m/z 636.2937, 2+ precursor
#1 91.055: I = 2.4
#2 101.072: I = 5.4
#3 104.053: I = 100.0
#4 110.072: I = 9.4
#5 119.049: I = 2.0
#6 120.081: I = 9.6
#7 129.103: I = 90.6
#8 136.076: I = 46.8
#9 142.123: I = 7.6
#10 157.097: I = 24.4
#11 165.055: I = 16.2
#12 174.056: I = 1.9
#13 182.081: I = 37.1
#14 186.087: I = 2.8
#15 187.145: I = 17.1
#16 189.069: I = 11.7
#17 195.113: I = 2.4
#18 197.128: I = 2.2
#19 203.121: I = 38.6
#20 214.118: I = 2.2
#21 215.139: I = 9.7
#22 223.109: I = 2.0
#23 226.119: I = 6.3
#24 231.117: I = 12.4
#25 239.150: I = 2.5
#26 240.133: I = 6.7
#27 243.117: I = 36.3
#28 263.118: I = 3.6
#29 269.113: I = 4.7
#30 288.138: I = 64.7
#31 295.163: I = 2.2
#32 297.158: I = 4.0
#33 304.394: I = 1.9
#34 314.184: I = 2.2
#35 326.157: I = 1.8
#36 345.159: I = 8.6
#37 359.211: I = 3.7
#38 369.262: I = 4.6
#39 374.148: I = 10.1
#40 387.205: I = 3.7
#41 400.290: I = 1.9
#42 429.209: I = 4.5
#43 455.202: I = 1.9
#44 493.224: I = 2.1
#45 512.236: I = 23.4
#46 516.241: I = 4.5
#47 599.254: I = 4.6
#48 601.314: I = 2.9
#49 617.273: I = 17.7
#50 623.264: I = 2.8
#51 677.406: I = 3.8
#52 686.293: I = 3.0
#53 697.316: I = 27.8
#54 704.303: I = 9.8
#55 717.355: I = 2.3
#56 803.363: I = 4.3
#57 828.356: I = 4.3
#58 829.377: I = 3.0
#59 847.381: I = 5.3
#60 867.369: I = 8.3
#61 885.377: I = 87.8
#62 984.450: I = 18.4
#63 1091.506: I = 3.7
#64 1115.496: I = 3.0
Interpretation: GVMVGMGQKDSY
ID confidence: very strong
Molecular formula: C53H86N14O18S2
Precursor error: +3.3 ppm
Matched intensity: 74%
Bond coverage: 8 of 11
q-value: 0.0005
Neutral mass: 1270.573 Da
Order taken from the database: G1-V2, G7-Q8, K9-D10
Identified fragments:
y1: 182.08
y2: 269.11
y4: 512.24
y6: 697.32
y7: 828.36
y8: 885.38
y9: 984.45
y10: 1115.50
b2: 157.10
b3: 288.14
b4: 387.21
y5-NH3: 623.26
y8-H2O: 867.37
a2: 129.10
a4: 359.21
internal GQ: 186.09
internal GM: 189.07
internal VM-CO: 203.12
internal VM: 231.12
internal GQK: 314.18
internal VGMG: 345.16
internal GMGQ: 374.15
internal GQKD: 429.21
Imm-Q: 101.07
Imm-M: 104.05
Imm-Y: 136.08

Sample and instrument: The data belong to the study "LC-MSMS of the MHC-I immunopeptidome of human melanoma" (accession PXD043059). The origin of the sample is Homo sapiens. Conditions of this sample: extract: MHC class I immunoprecipitated peptides. Proteolytic digestion was not part of the sample preparation. Mass spectrometer: orbitrap.